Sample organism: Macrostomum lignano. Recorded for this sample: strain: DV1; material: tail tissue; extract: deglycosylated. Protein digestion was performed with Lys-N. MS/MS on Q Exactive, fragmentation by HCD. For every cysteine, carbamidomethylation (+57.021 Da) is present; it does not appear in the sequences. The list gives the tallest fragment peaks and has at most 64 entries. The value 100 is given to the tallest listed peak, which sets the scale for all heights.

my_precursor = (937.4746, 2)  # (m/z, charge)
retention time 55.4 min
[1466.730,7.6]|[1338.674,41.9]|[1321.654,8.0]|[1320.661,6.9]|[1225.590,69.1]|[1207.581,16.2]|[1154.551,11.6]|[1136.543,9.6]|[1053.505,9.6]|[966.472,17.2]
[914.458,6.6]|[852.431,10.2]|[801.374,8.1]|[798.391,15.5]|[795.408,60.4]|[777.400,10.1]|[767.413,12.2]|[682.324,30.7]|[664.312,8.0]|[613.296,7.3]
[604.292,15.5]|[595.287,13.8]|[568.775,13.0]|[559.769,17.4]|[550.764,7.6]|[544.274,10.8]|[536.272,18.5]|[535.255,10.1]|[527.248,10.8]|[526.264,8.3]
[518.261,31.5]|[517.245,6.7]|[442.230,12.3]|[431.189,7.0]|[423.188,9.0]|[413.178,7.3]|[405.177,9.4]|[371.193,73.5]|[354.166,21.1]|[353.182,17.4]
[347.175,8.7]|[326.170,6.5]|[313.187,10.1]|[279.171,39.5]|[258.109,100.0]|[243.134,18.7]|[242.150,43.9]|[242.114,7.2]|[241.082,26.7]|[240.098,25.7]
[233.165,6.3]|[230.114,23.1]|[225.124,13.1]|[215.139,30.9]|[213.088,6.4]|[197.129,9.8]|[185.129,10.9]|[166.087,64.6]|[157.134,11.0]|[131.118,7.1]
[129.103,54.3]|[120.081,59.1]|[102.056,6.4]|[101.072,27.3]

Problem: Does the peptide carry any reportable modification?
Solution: Negative.

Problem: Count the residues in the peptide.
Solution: It has 17 residues.

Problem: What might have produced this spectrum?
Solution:
1) KMSSTFIGNSTAIQELF (prob. 99%)

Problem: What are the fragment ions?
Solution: {"Imm-Q": 101.072, "Imm-E": 102.056, "Imm-F": 120.081, "int(AI-CO)": 157.134, "y1": 166.087, "int(AI)": 185.129, "int(EL-CO)": 215.139, "int(EL-H2O)": 225.124, "int(QE-CO)": 230.114, "int(QE-H2O)": 240.098, "int(IQ)": 242.150, "int(EL)": 243.134, "int(QE)": 258.109, "y2": 279.171, "int(AIQ)": 313.187, "b3": 347.175, "int(IQE-H2O)": 353.182, "int(IQE)": 371.193, "int(SSTF)": 423.188, "int(AIQE)": 442.230, "b5-H2O": 517.245, "y4-H2O": 518.261, "b5": 535.255, "y4": 536.272, "b11-H2O^2": 568.775, "b12-H2O^2": 604.292, "b12^2": 613.296, "b6-H2O": 664.312, "b6": 682.324, "a7": 767.413, "b7-H2O": 777.400, "b7": 795.408, "b15^2": 798.391, "b8": 852.431, "b9": 966.472, "b10": 1053.505, "b11-H2O": 1136.543, "b11": 1154.551, "b12-H2O": 1207.581, "b12": 1225.590, "b13-H2O": 1320.661, "b13-NH3": 1321.654, "b13": 1338.674, "b14": 1466.730}